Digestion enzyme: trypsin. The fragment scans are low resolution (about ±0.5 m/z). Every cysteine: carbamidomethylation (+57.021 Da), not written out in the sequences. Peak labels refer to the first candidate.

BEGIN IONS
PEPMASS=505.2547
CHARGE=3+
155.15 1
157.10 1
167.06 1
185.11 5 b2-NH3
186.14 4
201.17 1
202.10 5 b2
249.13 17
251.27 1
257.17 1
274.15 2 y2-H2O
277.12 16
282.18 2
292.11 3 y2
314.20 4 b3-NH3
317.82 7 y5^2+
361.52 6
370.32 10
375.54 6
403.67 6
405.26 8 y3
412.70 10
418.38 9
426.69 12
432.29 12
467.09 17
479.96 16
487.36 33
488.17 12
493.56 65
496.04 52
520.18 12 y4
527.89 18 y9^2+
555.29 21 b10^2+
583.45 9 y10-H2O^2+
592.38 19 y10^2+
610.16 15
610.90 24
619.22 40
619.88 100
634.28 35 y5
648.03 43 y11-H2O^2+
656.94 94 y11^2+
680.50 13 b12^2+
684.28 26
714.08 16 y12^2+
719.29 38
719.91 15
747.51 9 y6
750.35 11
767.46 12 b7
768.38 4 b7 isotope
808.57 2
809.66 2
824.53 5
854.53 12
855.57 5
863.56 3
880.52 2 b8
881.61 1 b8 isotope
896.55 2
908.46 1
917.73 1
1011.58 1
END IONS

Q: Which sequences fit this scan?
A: {"SNEEHGLINDIHK[+8.0142]": "99%"}

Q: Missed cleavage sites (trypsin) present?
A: No missed sites.

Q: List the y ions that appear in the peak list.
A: y2, y3, y4, y5, y6, y9, y10, y11 and y12.

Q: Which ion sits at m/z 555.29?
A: That peak, m/z 555.29, is b10^2+: the first 10 residues (SNEEHGLIND), charge 2+.